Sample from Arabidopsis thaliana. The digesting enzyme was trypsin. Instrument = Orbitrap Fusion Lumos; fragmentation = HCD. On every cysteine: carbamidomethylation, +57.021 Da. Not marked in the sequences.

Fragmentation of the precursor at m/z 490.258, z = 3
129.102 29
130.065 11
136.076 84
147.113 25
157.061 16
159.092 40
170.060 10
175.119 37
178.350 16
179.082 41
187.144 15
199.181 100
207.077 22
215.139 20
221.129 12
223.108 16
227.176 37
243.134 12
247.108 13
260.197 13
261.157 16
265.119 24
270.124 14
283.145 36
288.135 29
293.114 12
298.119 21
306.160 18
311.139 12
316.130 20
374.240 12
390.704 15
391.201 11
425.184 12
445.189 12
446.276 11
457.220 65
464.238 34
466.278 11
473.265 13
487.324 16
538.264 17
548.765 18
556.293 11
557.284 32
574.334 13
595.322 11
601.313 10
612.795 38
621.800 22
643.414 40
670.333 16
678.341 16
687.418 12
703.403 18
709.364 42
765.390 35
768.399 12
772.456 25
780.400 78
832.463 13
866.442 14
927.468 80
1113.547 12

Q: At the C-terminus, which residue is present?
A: That is arginine (R).

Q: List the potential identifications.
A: LLEWFANEYKR
Match confidence: 0.99
Runners-up: nothing close

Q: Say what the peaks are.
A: y1 at 175.119, y3 at 466.278, y4 at 595.322, y5 at 709.364, y6 at 780.400, y6++ at 390.704, y7 at 927.468, y7++ at 464.238, y8 at 1113.547, y8++ at 557.284, y9++ at 621.800, y10++ at 678.341, b2 at 227.176, y8-NH3++ at 548.765, y9-H2O++ at 612.795, a2 at 199.181, int. LE-CO at 215.139, int. LE at 243.134, int. EY-CO at 265.119, int. EW-CO at 288.135, int. EY at 293.114, int. EW-H2O at 298.119, int. EW at 316.130, imm. Y at 136.076, imm. W at 159.092

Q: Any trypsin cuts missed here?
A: It contains 1, located after K10.

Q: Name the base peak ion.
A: The m/z 199.181 peak is a2, meaning the first 2 residues (LL), charge 1+, minus CO.